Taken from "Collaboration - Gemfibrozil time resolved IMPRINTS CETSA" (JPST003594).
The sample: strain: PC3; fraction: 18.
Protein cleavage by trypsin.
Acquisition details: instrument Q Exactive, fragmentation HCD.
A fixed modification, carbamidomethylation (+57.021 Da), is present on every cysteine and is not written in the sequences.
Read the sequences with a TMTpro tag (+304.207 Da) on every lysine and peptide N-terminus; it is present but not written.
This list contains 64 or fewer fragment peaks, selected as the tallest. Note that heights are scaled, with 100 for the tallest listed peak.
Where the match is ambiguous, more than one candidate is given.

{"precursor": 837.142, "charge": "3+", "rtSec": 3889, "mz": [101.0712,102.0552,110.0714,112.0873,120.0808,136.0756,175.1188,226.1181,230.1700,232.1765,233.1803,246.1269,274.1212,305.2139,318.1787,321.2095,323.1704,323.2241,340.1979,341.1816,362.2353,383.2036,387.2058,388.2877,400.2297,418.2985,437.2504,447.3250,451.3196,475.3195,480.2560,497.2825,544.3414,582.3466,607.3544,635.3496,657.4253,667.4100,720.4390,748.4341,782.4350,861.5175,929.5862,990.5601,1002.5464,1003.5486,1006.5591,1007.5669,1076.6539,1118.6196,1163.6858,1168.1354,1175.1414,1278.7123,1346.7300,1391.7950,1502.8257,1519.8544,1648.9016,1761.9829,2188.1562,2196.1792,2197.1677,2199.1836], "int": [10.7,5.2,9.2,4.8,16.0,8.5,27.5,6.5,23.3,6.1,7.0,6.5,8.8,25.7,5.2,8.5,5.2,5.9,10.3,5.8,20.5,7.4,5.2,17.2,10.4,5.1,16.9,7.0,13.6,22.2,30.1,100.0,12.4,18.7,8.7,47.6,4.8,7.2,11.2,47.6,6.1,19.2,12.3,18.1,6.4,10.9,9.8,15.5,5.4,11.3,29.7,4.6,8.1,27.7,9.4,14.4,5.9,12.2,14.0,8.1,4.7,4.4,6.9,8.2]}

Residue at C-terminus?
The residue is arginine (R).

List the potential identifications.
1. GLCLLEQIDSFKPPQR	0.99

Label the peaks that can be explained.
101.0712 = imm(Q), 102.0552 = imm(E), 112.0873 = imm(R-NH3), 120.0808 = imm(F), 175.1188 = y1, 226.1181 = int. PQ, 246.1269 = int. LC-CO, 274.1212 = int. LC, 305.2139 = cleaved tag, 323.1704 = int. PPQ, 362.2353 = b1, 383.2036 = y3-NH3, 387.2058 = int. LCL, 400.2297 = y3, 447.3250 = a2, 475.3195 = b2, 480.2560 = y4-NH3, 497.2825 = y4, 582.3466 = y7(2+), 607.3544 = a3, 635.3496 = b3, 667.4100 = int. SFK, 720.4390 = a4, 748.4341 = b4, 782.4350 = int. DSFK, 861.5175 = b5, 929.5862 = y5, 990.5601 = b6, 1076.6539 = y6, 1118.6196 = b7, 1163.6858 = y7, 1278.7123 = y8, 1346.7300 = b9, 1391.7950 = y9, 1502.8257 = y10-NH3, 1519.8544 = y10, 1648.9016 = y11, 1761.9829 = y12

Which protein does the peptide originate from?
HBS1-like protein (HBS1L, Q9Y450), residues 467 to 482.

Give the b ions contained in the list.
b1, b2, b3, b4, b5, b6, b7 and b9.

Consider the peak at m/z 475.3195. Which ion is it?
The peak at m/z 475.3195 is the ion b2, which here means the first 2 residues (GL), charge 1+.

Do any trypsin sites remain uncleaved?
Missed cleavages: none.